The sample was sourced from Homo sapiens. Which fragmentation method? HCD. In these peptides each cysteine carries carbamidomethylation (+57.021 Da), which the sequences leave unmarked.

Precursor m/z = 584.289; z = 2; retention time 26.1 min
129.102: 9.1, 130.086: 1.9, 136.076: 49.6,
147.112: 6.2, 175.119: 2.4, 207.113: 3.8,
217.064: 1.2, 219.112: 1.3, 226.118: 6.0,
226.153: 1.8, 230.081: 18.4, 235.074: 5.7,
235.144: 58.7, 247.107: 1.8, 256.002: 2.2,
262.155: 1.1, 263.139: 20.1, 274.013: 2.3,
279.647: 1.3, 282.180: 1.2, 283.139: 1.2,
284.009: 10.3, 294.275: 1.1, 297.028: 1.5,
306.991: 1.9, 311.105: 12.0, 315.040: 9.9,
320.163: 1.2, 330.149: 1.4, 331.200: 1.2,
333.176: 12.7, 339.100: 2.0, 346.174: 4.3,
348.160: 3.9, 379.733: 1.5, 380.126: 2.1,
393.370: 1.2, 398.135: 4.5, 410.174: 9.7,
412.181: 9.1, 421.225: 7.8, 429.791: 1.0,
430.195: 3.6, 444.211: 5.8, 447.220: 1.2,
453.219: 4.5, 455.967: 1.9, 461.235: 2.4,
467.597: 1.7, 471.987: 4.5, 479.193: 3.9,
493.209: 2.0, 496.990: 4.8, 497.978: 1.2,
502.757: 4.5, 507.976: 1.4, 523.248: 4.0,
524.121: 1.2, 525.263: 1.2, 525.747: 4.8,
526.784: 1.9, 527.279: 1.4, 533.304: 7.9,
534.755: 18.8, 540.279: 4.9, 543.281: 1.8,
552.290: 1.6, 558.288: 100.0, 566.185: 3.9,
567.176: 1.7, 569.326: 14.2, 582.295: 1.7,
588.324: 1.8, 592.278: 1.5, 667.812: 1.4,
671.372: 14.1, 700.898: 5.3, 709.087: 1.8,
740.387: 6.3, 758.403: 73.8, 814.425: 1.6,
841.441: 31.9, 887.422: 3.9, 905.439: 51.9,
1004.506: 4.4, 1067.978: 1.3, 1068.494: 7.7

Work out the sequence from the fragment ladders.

The 2+ precursor ion, m/z 584.289, has neutral mass 1166.563 Da.

y ladder as read from the C-terminus, with water plus a proton (19.018) as the base:
y1 147.112: +128.094 = K
y? 333.176: +186.064 = a mass that would fit W, or A + D, or E + G
y? 461.235: +128.059 = Q
y? 558.288: +97.053 = P
y? 671.372: +113.084 = L/I
y? 758.403: +87.031 = S
y? 905.439: +147.036 = M(+15.99)
y? 1068.494: +163.055 = Y
What remains between the final y ion and the whole peptide (MH+)? 99.08 = V

b ions: N-terminus first, starting mass one proton (1.007):
b2 263.139: +262.132 = a mass that would fit V + Y
b3 410.174: +147.035 = M(+15.99)

Partial sequence: VYM(+15.99)SLPQ<186.064>K. L = Leu or Ile.

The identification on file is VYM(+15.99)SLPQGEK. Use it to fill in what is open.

The gap of 186.064 is GE, calculated 186.064.
Calculated mass 1166.564 Da; observed 1166.563 Da.

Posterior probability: 0.99
Matched peaks: y1-H2O+ at 129.102 | y1-NH3+ at 130.086 | Imm-Y at 136.076 | y1+ at 147.112 | int(M(+15.99)S-H2O) at 217.064 | int(PQ) at 226.118 | int(M(+15.99)S) at 235.074 | a2+ at 235.144 | b2+ at 263.139 | y5++ at 279.647 | int(PQG) at 283.139 | int(YM(+15.99)) at 311.105 | int(M(+15.99)SL-H2O) at 330.149 | y3+ at 333.176 | b3-CH4SO+ at 346.174 | int(M(+15.99)SL) at 348.160 | int(YM(+15.99)S-H2O) at 380.126 | int(YM(+15.99)S) at 398.135 | b3+ at 410.174 | int(PQGE) at 412.181 | y8-CH4SO++ at 421.225 | y4-NH3+ at 444.211 | y8++ at 453.219 | y4+ at 461.235 | b4-H2O+ at 479.193 | y9-CH4SO++ at 502.757 | y9-H2O++ at 525.747 | y9++ at 534.755 | y5-H2O+ at 540.279 | parent-CH4SO++ at 552.290 | y5+ at 558.288 | b5-H2O+ at 592.278 | y6+ at 671.372 | y7-H2O+ at 740.387 | y7+ at 758.403 | y8-CH4SO+ at 841.441 | y8-H2O+ at 887.422 | y8+ at 905.439 | y9-CH4SO+ at 1004.506 | y9+ at 1068.494